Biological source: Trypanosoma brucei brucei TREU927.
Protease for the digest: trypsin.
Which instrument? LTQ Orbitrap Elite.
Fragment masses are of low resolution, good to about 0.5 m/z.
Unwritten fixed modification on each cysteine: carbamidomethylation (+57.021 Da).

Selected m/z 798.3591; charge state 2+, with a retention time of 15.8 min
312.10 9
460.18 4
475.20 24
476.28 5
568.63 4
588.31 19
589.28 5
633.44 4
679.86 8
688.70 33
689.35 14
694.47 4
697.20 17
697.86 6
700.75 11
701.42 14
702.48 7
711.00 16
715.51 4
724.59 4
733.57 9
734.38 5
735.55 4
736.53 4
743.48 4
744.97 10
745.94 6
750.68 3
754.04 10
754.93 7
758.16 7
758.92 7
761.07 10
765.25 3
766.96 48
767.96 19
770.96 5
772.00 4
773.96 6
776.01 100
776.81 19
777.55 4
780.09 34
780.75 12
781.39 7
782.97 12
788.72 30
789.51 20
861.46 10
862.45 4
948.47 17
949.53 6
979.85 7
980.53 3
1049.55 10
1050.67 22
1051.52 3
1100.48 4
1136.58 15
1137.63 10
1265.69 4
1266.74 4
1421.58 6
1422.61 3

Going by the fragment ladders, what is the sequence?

The 2+ precursor at m/z 798.3591 corresponds to a neutral mass of 1594.704 Da.

Series: y; read from: C-terminus; start: water plus a proton (19.018):
y2 312.10: +293.08 = perhaps H + R (order unknown)
y3 475.20: +163.10 = Y
y4 588.31: +113.11 = L/I
y5 701.42: +113.11 = L/I
y6 861.46: +160.04 = C(+57.02)
y7 948.47: +87.01 = S
y8 1049.55: +101.08 = T
y9 1136.58: +87.03 = S
y10 1265.69: +129.11 = E
From the end of the y ladder to the whole peptide (MH+): 330.02 = residues not identified by this step

b series, reading in from the N-terminus, initial value a proton (1.007):
b(n) 460.18: +459.17 = residues not identified by this step
b(n) 1421.58: +961.40 = residues not identified by this step
From the last b ion up to MH+ less water: 156.12 = R

From b 1421.58, y 312.10 and the neutral mass: 136.96 = H

What the steps support is {330.02}ESTSCLLYHR; they leave the rest open. L is written for L/I.

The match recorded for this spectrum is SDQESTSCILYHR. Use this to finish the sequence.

330.02 = SDQ (calculated 330.118)
Peptide mass: 1594.705 Da (calculated).

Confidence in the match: near certain
Ion assignments: 312.10 is y2+; 475.20 is y3+; 588.31 is y4+; 701.42 is y5+; 861.46 is y6+; 948.47 is y7+; 1049.55 is y8+; 1136.58 is y9+; 1265.69 is y10+; 633.44 is y10++; 697.20 is y11++; 460.18 is b4+; 1421.58 is b12+; 476.28 is y3+ M+1; 589.28 is y4+ M+1; 702.48 is y5+ M+1; 862.45 is y6+ M+1; 949.53 is y7+ M+1; 1137.63 is y9+ M+1; 1266.74 is y10+ M+1; 1422.61 is b12+ M+1